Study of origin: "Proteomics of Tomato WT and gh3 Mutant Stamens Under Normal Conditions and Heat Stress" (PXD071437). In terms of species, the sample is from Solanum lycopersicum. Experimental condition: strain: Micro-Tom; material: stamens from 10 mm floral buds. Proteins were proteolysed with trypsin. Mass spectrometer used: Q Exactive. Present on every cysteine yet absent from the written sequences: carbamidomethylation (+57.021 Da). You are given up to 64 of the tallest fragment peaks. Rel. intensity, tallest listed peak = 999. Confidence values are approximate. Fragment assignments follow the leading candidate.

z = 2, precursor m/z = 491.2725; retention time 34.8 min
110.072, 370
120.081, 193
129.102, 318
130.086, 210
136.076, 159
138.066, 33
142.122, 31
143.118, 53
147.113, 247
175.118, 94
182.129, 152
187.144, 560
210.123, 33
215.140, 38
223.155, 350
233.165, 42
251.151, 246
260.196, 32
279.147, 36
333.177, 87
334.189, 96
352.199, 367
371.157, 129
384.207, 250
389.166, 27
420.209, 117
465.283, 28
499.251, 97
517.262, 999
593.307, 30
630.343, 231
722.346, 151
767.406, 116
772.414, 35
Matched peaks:
147.113 y1
333.177 y3
420.209 y4
517.262 y5
630.343 y6
767.406 y7
384.207 y7^2
215.140 b2
352.199 b3
465.283 b4
129.102 y1-18
130.086 y1-17
499.251 y5-18
334.189 b3-18
187.144 a2
223.155 internal IH-28
251.151 internal IH
371.157 internal PSGE
110.072 immonium H
First choice: TIHIPSGEK
Chance of being right: 99%
Other contenders: n/a
Mods: none; Chemical formula: C43H72N12O14; Calculated mass: 980.5291 Da; Share of listed intensity explained: 82%; Cleavages seen: 6 of 8; Species: Solanum lycopersicum